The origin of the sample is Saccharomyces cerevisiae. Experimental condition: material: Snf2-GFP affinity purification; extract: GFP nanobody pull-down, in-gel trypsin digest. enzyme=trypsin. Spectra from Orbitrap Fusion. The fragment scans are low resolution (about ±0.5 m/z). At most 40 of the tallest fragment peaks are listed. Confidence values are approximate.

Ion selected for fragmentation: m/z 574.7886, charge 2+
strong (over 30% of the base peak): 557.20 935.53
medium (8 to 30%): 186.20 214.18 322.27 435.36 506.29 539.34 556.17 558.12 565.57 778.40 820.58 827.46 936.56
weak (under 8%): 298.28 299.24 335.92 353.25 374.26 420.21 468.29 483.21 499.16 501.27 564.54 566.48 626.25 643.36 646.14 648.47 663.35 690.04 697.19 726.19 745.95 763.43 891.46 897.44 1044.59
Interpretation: NVS(fo)GDAAALFR, fairly high
Calculated monoisotopic mass: 1147.5622 Da
Error: +0.4 ppm
Matched intensity: 55%
Cleavages seen: 7 of 10
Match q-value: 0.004
From protein: SWI/SNF complex subunit SWI3 (SWI3, P32591)
Taxon: Saccharomyces cerevisiae
Order not shown by the fragments: N1-V2, F10-R11
Annotated peaks:
- 935.53: y9
- 936.56: y9 13C
- 186.20: a2
- 214.18: b2
- 322.27: y2
- 506.29: y4
- 435.36: y3
- 820.58: y8
- 827.46: b9
- 648.47: y6
- 643.36: b7
- 501.27: b5
- 483.21: b5-H2O
- 626.25: b7-NH3
- 763.43: y7
- 468.29: y9(2+)